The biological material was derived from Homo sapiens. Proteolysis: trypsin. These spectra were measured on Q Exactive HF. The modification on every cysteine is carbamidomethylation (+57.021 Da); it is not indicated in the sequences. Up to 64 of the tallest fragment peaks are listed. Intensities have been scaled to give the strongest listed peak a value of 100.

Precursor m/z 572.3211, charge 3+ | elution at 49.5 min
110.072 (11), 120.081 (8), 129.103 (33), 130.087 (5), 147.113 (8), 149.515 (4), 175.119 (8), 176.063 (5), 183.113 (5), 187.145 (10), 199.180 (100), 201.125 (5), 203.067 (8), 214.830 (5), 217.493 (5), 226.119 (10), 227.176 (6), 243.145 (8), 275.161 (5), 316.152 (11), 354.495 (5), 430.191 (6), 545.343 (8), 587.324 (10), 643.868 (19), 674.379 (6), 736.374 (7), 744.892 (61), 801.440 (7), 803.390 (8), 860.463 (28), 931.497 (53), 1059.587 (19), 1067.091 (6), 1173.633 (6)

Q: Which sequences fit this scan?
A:
- LISDINKAWERLEK | confident

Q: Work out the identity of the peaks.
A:
y1-H2O: 129.10
y1-NH3: 130.09
y1: 147.11
IS-H2O internal: 183.11
a2: 199.18
IS internal: 201.13
SD internal: 203.07
b2: 227.18
NK internal: 243.15
ISD internal: 316.15
SDIN internal: 430.19
y4: 545.34
y9++: 587.32
y10++: 643.87
y5: 674.38
y12-NH3++: 736.37
y12++: 744.89
y13++: 801.44
y6: 860.46
y7: 931.50
y8: 1059.59
y9: 1173.63